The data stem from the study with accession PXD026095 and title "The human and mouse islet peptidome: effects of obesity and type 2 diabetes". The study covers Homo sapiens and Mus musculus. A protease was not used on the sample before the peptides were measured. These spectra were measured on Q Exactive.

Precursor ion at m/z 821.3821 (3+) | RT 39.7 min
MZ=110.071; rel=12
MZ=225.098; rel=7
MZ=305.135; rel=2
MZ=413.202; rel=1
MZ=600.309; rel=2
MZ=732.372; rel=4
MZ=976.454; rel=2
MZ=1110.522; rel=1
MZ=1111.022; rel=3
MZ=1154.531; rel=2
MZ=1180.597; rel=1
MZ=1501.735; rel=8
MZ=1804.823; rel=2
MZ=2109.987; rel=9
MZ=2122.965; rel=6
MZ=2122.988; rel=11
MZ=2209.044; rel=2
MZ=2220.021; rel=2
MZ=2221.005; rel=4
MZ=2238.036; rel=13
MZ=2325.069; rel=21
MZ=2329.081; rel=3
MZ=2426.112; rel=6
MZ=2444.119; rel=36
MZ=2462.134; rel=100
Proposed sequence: HSQGTFTSDYSKYLDSRRAQD (90%)
PTMs: none
Chemical formula: C104H156N32O38
Theoretical neutral mass: 2461.1258 Da
Mass error: -0.6 ppm
Matched intensity: 72%
Backbone bonds with an ion: 7 of 20
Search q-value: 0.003
Residues whose order the peaks leave open: G4-T5, F6-D9, Y10-D15, S16-Q20
Explained peaks: 110.07 is imm H | 225.10 is b2 | 732.37 is y6 | 976.45 is y16^2+ | 1110.52 is y19-H2O^2+ | 1154.53 is y20-NH3^2+ | 1501.74 is y12 | 2109.99 is y18 | 2220.02 is y19-H2O | 2221.01 is y19-NH3 | 2238.04 is y19 | 2325.07 is y20 | 2329.08 is b20 | 2462.13 is p